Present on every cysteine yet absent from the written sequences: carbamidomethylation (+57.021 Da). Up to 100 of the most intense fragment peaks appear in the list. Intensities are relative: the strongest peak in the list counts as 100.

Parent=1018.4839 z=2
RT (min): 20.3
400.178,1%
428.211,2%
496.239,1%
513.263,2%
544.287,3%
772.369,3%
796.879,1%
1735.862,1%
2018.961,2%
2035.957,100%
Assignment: NADVLDDVHWVGGNPWNK - 0.90
Modifications: none; Formula: C91H130N26O28; Monoisotopic mass: 2034.9548 Da; Precursor mass error: -0.8 ppm; Intensity explained: 95%; Cleavages seen: 5 of 17; Protein's organism: Akkermansia muciniphila
Peak identities: [(544.29, "y4"), (772.37, "y7"), (1735.86, "y15"), (400.18, "b4"), (513.26, "b5"), (496.24, "b5-NH3"), (2035.96, "parent")]

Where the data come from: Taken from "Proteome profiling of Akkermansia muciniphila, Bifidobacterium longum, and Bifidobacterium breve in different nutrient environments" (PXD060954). The sample originates from Akkermansia muciniphila ATCC BAA-835. Conditions of this sample: strain: ATCC BAA-835; treatment: monoculture; medium: BHI base medium; material: cell pellet; time: 24 h. The peptides result from digestion with trypsin. The experiment used timsTOF Pro as its mass spectrometer.